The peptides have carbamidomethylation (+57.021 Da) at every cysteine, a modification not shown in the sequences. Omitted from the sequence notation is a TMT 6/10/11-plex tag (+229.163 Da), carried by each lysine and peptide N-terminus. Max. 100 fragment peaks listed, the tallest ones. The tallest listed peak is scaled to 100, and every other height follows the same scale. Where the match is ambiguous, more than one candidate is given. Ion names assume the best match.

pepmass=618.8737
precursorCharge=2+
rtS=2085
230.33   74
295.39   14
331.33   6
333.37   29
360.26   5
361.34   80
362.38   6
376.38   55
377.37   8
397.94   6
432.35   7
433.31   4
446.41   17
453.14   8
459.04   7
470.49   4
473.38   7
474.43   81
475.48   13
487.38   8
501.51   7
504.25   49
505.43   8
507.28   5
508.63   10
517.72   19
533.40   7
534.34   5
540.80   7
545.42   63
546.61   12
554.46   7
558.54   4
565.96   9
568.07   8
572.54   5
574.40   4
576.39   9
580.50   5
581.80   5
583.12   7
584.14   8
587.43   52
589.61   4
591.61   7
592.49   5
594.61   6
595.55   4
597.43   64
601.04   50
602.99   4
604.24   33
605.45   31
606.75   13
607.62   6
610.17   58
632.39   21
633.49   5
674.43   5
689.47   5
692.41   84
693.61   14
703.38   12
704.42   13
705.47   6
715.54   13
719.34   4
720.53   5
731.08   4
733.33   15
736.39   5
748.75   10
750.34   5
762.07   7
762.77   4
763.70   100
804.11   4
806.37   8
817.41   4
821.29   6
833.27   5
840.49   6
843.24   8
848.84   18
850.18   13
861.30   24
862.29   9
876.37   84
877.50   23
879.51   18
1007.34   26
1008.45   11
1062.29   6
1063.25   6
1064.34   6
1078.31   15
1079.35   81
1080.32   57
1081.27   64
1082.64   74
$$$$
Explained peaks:
376.38 → y1
504.25 → y2
692.41 → y4
763.70 → y5
876.37 → y6
361.34 → b1
474.43 → b2
545.42 → b3
632.39 → b4
733.33 → b5
487.38 → y2-NH3
674.43 → y4-H2O
715.54 → b5-H2O
333.37 → a1
446.41 → a2
610.17 → precursor-H2O++
362.38 → b1 isotope
377.37 → y1 isotope
475.48 → b2 isotope
505.43 → y2 isotope
546.61 → b3 isotope
633.49 → b4 isotope
693.61 → y4 isotope
877.50 → y6 isotope
What it could be: {"MLASTQK": 0.99}
Modifications: only the fixed ones; Elemental formula: C48[13C]8H99N11[15N]2O15S; Calculated monoisotopic mass: 1235.7313 Da; Precursor error: +1.2 ppm; Share of listed intensity explained: 44%; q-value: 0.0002; Species: Homo sapiens; Order taken from the database: none

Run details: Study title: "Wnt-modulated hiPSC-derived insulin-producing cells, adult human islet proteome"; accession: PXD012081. Origin (species): Homo sapiens. Sample conditions: run type: fraction series; material: hiPSC-derived pancreatic endocrine cells and adult pancreatic islets (mixed in TMT pool); extract: basic pH reversed-phase peptide fraction. Proteolysis was carried out with trypsin. How were the spectra acquired? On Orbitrap Fusion, using CID. Fragment m/z values are accurate only to about 0.5.